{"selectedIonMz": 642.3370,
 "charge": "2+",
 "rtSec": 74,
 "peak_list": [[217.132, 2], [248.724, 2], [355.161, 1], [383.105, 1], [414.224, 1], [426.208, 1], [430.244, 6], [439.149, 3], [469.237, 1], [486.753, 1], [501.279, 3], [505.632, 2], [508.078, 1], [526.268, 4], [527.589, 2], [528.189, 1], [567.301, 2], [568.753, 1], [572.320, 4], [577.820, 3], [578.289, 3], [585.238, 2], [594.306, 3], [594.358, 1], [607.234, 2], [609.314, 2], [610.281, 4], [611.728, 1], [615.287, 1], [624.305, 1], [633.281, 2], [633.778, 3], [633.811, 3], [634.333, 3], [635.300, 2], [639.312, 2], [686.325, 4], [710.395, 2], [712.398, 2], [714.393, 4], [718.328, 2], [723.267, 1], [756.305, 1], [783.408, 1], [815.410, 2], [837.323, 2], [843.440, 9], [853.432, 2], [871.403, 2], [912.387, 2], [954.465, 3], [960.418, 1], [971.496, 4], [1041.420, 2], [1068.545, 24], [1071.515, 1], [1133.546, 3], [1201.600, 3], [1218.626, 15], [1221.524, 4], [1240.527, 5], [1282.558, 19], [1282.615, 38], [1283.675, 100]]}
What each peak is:
430.244: y4+
501.279: y5+ +A
572.320: y6+ +A
714.393: y8+ +AA
843.440: y9+ +E
971.496: y10+ +Q
1068.545: y11+ +P
578.289: y12++ +S
783.408: b8+
954.465: y10-NH3+
526.268: y11-NH3++
624.305: b6-NH3+
1283.675: p+
Rank 1: KSPQEAAAAPGTR
Conf.: 99%
Modified residues: none | Formula: C53H90N18O19 | Mass error: -2.7 ppm | Bonds covered: 8 of 12 | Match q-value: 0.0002 | Protein match: CRACD-like protein (CRACDL, Q6NV74) | Taxon: Homo sapiens | Precursor neutral mass: 1282.659 Da

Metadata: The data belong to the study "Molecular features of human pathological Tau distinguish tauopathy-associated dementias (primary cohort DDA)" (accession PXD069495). The sample was sourced from Homo sapiens. Recorded for this sample: material: cerebral cortex; clinical group: chronic traumatic encephalopathy; extract: sarkosyl-insoluble fraction. Digestion: trypsin. Note that the instrument was timsTOF Pro.